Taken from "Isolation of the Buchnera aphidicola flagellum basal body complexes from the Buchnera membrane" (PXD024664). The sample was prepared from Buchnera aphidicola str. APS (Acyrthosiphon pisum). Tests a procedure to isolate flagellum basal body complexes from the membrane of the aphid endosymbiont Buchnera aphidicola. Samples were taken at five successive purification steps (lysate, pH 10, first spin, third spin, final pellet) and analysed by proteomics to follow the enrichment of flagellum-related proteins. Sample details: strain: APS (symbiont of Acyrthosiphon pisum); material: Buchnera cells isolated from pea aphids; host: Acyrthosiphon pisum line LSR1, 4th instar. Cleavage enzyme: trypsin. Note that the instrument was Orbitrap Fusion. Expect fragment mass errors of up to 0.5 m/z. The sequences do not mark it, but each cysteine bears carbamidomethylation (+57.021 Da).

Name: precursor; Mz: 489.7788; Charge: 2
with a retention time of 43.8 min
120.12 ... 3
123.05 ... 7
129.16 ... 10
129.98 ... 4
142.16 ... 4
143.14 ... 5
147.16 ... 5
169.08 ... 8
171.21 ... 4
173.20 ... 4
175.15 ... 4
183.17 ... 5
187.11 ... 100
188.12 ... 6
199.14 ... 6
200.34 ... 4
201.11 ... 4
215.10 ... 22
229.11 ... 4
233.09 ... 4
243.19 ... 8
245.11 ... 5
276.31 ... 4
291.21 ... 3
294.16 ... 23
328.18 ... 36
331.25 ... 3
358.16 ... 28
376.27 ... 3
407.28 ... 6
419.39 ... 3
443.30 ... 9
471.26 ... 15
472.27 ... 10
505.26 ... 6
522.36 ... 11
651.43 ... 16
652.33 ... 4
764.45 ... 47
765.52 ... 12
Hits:
  TLIEDIFK | 99%
Modified residues: none; Formula: C46H75N9O14; Calculated mass: 977.5433 Da; Cleavages seen: 6 of 7; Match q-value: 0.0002; Neutral mass: 977.543 Da; Stretches of unproven order: T1-L2
Assigned peaks:
120.12 ... 3 imm F
123.05 ... 7 ?
129.16 ... 10 y1-H2O
129.98 ... 4 ?
142.16 ... 4 ?
143.14 ... 5 ?
147.16 ... 5 y1
169.08 ... 8 ?
171.21 ... 4 ?
173.20 ... 4 ?
175.15 ... 4 ?
183.17 ... 5 ?
187.11 ... 100 a2
188.12 ... 6 ?
199.14 ... 6 ?
200.34 ... 4 ?
201.11 ... 4 ?
215.10 ... 22 b2
229.11 ... 4 ?
233.09 ... 4 ?
243.19 ... 8 ?
245.11 ... 5 ?
276.31 ... 4 ?
291.21 ... 3 ?
294.16 ... 23 y2
328.18 ... 36 b3
331.25 ... 3 ?
358.16 ... 28 ?
376.27 ... 3 ?
407.28 ... 6 y3
419.39 ... 3 ?
443.30 ... 9 ?
471.26 ... 15 ?
472.27 ... 10 ?
505.26 ... 6 y4-NH3
522.36 ... 11 y4
651.43 ... 16 y5
652.33 ... 4 y5 iso1
764.45 ... 47 y6
765.52 ... 12 y6 iso1